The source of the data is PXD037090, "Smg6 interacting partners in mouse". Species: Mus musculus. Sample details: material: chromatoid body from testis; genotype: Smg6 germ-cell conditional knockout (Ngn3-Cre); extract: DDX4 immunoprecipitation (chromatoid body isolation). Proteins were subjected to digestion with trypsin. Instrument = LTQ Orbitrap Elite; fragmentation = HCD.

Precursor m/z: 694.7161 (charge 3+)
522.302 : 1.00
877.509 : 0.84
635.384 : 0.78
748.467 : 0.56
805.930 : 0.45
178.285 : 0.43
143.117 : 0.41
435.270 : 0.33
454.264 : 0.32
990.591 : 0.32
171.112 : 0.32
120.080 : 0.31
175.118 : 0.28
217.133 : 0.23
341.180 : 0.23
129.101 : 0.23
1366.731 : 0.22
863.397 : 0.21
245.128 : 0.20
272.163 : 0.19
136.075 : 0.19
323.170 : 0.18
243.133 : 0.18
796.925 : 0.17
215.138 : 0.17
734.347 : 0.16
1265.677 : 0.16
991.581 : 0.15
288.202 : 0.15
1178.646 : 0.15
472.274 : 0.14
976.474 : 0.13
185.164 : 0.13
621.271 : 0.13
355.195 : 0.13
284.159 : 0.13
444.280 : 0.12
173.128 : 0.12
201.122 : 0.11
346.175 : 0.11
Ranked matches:
- AVTSLPFTSGMIELLSFLR	99%
Mods: none | Elemental formula: C96H156N22O27S | Calculated monoisotopic mass: 2081.1231 Da | Precursor error: +1.6 ppm | Explained intensity: 79% | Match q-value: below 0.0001 | Source protein: Pyridoxal phosphate phosphatase PHOSPHO2 (Phospho2, Q9D9M5) | Protein positions: 68-86 | Taxon: Mus musculus | Neutral mass: 2081.126 Da | Order not shown by the fragments: A1-V2, T3-L5, P6-F7, G10-M11
Peak labels: 120.080 (imm F) | 143.117 (a2) | 171.112 (b2) | 173.128 (int. VT-CO) | 175.118 (y1) | 201.122 (int. VT) | 215.138 (int. IE-CO) | 217.133 (int. PF-CO) | 243.133 (int. IE) | 245.128 (int. PF) | 288.202 (y2) | 341.180 (b4-H2O) | 346.175 (int. PFT) | 435.270 (y3) | 444.280 (a5) | 454.264 (b5-H2O) | 472.274 (b5) | 522.302 (y4) | 621.271 (int. PFTSGM) | 635.384 (y5) | 748.467 (y6) | 796.925 (y14-H2O^2+) | 805.930 (y14^2+) | 877.509 (y7) | 990.591 (y8) | 1178.646 (y10) | 1265.677 (y11) | 1366.731 (y12)